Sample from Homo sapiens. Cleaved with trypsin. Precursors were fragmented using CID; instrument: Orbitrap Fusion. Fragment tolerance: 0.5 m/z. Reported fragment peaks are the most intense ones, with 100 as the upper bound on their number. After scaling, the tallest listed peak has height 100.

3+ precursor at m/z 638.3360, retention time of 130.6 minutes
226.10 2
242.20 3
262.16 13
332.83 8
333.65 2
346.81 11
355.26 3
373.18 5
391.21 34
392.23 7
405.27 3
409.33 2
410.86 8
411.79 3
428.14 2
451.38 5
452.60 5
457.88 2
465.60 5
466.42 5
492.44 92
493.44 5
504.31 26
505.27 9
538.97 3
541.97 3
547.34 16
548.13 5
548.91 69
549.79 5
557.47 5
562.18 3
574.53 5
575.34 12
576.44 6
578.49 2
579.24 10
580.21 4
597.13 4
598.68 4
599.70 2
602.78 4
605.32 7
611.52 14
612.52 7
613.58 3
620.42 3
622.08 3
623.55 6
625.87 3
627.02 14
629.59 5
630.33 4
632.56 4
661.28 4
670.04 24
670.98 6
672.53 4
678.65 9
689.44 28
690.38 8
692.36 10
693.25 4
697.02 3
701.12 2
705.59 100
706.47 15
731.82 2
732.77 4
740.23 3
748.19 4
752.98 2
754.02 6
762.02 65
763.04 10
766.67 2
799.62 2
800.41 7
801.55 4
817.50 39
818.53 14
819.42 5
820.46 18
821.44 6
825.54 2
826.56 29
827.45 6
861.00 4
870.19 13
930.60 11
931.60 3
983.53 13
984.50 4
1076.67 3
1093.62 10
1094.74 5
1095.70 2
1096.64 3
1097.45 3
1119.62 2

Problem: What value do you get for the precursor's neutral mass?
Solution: 1911.986 Da, found by subtracting 1.00728 from the m/z and multiplying the difference by 3.

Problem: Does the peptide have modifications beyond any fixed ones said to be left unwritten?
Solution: Yes (a TMTpro tag on the N-terminus and carbamidomethylation on C1).

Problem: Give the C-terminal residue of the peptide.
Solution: R, arginine.

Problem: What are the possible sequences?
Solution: (+304.21)-C(+57.02)GGIQYLQNAIESR (confident)

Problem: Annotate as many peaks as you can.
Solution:
y2 262.16
b4++ 346.81
y3-H2O 373.18
y3 391.21
y3 M+1 392.23
y7++ 409.33
b5++ 410.86
b6++ 492.44
y4 504.31
y4 M+1 505.27
y9++ 547.34
b7++ 548.91
y5 575.34
y5 M+1 576.44
b3 579.24
b3 M+1 580.21
y10++ 611.52
b9++ 670.04
y6 689.44
y6 M+1 690.38
b4 692.36
b4 M+1 693.25
b10++ 705.59
b11++ 762.02
y7 817.50
y7 M+1 818.53
b5 820.46
b5 M+1 821.44
b12++ 826.56
b13++ 870.19
y8 930.60
y8 M+1 931.60
b6 983.53
b6 M+1 984.50
y9 1093.62
y9 M+1 1094.74
b7 1096.64

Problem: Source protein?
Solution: Unconventional myosin-VI (MYO6, Q9UM54), residues 1265 to 1278.